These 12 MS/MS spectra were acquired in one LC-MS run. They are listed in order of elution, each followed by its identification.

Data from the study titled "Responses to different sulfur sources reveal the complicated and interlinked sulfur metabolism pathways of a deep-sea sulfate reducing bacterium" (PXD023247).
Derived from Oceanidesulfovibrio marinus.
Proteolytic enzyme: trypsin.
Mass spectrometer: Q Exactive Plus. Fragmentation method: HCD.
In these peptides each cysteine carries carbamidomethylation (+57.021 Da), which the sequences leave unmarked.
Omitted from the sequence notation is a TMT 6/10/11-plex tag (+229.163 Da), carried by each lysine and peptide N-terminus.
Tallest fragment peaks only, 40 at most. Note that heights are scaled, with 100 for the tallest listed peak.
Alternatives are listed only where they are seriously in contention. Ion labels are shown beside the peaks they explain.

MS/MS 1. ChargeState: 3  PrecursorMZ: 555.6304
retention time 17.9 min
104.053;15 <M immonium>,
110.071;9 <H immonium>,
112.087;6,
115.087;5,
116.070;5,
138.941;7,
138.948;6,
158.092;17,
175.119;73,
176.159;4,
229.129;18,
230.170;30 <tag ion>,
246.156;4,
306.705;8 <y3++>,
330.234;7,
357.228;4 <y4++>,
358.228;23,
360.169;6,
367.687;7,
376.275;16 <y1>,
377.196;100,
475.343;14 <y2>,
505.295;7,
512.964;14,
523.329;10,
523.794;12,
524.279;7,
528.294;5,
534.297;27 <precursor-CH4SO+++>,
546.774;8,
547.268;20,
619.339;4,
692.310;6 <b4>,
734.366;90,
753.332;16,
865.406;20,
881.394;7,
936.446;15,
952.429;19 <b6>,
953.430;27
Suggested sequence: M(ox)DEAIM(ox)THVK
Certainty: probable
Other possibilities: none in contention
Formula: C65[13C]8H123N15[15N]2O22S2
Theoretical neutral mass: 1663.8679 Da
Protein: Cell shape-determining protein MreB (mreB, A0A6P1ZK34)
Order not shown by the fragments: M1-A4, I5-M6
Another precursor seems to contribute: QFNDMAR (2+), giving y1 175.119, y2 246.156, y3 377.196, b2 505.295, b3 619.339, b4 734.366, y6 753.332, b5 865.406, b6 936.446

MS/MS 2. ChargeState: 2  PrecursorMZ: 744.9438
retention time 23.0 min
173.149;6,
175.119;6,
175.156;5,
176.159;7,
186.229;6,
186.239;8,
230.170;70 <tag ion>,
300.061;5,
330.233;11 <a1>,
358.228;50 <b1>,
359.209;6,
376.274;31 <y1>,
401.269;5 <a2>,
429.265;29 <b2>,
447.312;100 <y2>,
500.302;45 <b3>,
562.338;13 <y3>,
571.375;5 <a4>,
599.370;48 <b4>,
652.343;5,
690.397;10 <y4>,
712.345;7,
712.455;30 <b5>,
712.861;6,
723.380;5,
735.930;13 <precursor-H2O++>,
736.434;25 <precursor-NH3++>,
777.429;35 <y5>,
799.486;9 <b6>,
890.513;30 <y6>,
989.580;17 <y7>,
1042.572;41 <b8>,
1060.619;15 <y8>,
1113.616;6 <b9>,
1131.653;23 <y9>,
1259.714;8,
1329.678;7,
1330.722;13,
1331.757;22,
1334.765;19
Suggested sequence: QAAVLSQDAK
Certainty: secure
Other possibilities: none in contention
Formula: C59[13C]8H115N15[15N]2O20
Theoretical neutral mass: 1487.8713 Da
Protein: OmpH family outer membrane protein (DQK91_20255, A0A6P1ZAS1)
Order not shown by the fragments: none

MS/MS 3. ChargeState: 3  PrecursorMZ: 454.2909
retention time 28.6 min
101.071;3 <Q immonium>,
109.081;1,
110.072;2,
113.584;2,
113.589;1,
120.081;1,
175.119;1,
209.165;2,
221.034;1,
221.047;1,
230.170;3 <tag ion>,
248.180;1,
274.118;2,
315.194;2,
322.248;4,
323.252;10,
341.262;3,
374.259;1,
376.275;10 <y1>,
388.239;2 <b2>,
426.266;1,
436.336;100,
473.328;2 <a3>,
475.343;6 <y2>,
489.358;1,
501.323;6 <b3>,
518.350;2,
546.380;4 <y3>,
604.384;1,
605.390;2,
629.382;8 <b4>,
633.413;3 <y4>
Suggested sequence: GTLQVSAVK
Certainty: secure
Other possibilities: none in contention
Formula: C55[13C]8H111N13[15N]2O17
Theoretical neutral mass: 1359.8491 Da
Protein: Chaperonin GroEL (groL, A0A6P1ZMB9)
Order not shown by the fragments: G1-T2

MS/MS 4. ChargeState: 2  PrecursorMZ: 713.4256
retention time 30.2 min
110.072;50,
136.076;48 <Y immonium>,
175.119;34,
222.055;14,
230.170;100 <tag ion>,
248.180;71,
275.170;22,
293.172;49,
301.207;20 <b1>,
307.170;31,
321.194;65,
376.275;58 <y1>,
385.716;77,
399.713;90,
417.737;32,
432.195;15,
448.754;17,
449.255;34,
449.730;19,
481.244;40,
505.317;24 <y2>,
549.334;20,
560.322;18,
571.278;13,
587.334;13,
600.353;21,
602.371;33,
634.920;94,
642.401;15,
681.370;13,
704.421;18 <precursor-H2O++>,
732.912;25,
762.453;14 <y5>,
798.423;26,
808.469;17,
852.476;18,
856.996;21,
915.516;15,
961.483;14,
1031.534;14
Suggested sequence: AYSIGTVEK
Certainty: probable
Other possibilities: none in contention
Formula: C59[13C]8H110N12[15N]2O19
Theoretical neutral mass: 1424.8281 Da
Protein: Phosphoribosylformylglycinamidine cyclo-ligase (purM, A0A6P1ZDC3)
Order not shown by the fragments: Y2-I4, G5-V7

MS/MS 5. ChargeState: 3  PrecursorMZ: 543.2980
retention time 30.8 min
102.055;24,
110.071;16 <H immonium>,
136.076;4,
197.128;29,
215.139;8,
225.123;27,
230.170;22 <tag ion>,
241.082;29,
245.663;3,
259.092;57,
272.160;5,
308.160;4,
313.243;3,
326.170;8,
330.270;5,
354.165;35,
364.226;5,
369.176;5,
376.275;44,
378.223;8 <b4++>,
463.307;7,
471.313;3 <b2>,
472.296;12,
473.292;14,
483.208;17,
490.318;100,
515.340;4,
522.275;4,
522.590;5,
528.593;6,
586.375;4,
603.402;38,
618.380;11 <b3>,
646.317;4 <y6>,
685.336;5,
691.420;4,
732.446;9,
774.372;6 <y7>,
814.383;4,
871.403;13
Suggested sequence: QLFHVQDDAIGR
Certainty: probable
Other possibilities: none in contention
Formula: C69[13C]4H115N20[15N]O21
Theoretical neutral mass: 1626.8681 Da
Order not shown by the fragments: Q1-L2, D7-R12

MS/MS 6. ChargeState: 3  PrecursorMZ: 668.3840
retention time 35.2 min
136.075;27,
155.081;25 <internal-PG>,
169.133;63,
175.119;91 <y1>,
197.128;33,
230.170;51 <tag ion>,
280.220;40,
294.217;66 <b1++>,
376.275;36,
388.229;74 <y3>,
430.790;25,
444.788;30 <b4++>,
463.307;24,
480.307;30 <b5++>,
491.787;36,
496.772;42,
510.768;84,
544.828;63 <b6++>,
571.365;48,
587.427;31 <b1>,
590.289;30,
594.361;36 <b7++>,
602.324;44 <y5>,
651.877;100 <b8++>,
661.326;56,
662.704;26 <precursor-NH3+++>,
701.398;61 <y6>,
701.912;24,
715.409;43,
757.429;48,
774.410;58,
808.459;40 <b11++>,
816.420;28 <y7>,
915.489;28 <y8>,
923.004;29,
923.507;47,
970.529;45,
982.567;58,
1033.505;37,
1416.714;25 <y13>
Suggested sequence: KPGFAEVDVVDNVR
Certainty: secure
Other possibilities: none in contention
Formula: C84[13C]8H149N21[15N]2O26
Theoretical neutral mass: 2002.1253 Da
Order not shown by the fragments: P2-F4, V10-D11, N12-V13

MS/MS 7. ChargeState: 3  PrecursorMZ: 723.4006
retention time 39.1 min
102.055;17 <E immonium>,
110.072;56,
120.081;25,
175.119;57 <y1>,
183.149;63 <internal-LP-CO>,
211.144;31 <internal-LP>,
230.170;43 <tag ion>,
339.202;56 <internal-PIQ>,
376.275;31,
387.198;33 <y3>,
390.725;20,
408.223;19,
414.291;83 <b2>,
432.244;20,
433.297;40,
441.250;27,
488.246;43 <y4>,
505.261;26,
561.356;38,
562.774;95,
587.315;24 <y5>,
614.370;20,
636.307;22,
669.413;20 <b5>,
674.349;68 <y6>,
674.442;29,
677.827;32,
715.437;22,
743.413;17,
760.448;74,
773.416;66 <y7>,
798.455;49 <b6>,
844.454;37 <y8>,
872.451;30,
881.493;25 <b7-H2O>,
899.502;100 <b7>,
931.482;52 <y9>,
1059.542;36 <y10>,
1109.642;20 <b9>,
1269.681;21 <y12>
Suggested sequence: ALPGTETPIQSAVSVTPDR
Certainty: secure
Other possibilities: none in contention
Formula: C91[13C]4H159N24[15N]O32
Theoretical neutral mass: 2167.1688 Da
Protein: Prepilin-type N-terminal cleavage/methylation domain-containing protein (DQK91_00665, A0A6P1ZKK0)
Order not shown by the fragments: A1-L2, P3-T5, P8-I9, P17-D18

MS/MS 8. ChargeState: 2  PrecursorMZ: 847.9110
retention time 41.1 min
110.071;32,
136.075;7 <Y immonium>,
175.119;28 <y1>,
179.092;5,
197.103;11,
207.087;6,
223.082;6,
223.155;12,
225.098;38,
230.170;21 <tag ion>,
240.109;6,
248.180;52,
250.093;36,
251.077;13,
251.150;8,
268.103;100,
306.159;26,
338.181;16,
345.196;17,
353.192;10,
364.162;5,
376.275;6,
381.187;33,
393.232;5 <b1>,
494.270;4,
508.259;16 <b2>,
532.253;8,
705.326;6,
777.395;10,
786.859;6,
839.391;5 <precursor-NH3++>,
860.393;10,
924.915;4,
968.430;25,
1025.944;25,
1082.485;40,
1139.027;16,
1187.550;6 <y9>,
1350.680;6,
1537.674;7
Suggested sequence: YDIFMNNYTER
Certainty: probable
Other possibilities: none in contention
Formula: C73[13C]4H112N17[15N]O23S
Theoretical neutral mass: 1693.7973 Da
Order not shown by the fragments: I3-E10

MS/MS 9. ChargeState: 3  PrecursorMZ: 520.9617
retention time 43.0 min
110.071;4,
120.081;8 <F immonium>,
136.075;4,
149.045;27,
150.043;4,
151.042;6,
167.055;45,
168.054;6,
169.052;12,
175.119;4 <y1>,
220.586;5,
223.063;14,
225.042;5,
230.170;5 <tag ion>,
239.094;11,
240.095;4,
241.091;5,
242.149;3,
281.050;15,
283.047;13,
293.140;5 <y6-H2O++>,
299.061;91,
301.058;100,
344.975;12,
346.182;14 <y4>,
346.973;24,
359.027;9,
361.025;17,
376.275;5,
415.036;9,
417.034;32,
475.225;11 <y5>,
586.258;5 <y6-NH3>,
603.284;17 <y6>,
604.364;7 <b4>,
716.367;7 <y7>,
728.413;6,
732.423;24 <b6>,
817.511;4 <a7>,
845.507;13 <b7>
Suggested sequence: LGFGAGLIQEGGGR
Certainty: secure
Other possibilities: none in contention
Formula: C66[13C]4H114N19[15N]O20
Theoretical neutral mass: 1559.8623 Da
Protein: Copper-translocating P-type ATPase (E8L03_07610, A0ABX6NF76)
Order not shown by the fragments: L1-G4, A5-G6

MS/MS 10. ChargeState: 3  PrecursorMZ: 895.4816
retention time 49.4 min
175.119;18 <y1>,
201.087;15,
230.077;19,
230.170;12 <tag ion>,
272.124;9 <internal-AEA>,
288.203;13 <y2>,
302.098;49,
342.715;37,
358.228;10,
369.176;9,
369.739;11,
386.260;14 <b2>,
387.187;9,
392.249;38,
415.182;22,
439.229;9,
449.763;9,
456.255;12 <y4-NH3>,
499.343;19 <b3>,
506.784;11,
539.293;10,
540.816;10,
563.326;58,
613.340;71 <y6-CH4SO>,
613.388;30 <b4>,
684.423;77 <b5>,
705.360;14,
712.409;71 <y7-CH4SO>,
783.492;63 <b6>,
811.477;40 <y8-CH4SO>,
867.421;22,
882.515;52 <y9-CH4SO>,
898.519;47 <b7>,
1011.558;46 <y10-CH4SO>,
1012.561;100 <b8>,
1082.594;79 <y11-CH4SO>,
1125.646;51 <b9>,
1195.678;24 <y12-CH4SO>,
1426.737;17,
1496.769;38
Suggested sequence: GVLNAVDNINGEIAEAVVGM(ox)NAIR
Certainty: probable
Other possibilities: none in contention
Formula: C111[13C]4H195N32[15N]O38S
Theoretical neutral mass: 2683.4166 Da
Protein: Enolase (eno, A0A6P1ZJP1)
Order not shown by the fragments: G1-V2, N10-A22

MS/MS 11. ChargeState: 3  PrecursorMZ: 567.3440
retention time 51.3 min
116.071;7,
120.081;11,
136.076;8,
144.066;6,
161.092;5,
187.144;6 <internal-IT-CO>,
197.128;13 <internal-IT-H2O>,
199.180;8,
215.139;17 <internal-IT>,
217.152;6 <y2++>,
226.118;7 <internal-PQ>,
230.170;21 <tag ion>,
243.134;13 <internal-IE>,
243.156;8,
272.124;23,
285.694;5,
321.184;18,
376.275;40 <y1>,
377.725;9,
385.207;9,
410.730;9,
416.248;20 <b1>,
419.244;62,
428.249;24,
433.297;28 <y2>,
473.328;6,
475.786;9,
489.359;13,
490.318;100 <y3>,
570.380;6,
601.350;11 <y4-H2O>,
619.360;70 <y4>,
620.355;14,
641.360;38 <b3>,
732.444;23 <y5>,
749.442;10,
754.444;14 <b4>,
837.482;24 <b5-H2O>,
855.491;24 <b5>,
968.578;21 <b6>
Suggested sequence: WPQITLIEGGK
Certainty: secure
Other possibilities: none in contention
Formula: C74[13C]8H132N16[15N]2O20
Theoretical neutral mass: 1699.0074 Da
Protein: Glycosyltransferase family 2 protein (DQK91_07770, A0A6P1ZHG8)
Order not shown by the fragments: P2-Q3

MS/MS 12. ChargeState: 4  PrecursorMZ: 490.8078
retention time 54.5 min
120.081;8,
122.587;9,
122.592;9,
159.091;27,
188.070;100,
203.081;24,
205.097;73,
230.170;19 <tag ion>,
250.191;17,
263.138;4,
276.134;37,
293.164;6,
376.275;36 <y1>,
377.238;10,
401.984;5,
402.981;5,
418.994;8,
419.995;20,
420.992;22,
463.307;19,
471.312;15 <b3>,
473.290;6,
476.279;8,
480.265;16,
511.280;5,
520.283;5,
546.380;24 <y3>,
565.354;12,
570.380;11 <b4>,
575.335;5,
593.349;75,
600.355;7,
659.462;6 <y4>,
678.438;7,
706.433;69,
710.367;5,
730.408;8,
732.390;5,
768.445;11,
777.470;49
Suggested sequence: VAAVTTDSTILLGLK
Certainty: probable
Other possibilities: none in contention
Formula: C83[13C]8H160N18[15N]2O26
Theoretical neutral mass: 1959.2022 Da
Protein: Amino acid ABC transporter substrate-binding protein (DQK91_12575, A0A6P1ZHA6)
Order not shown by the fragments: V1-A3, T5-L11, G13-L14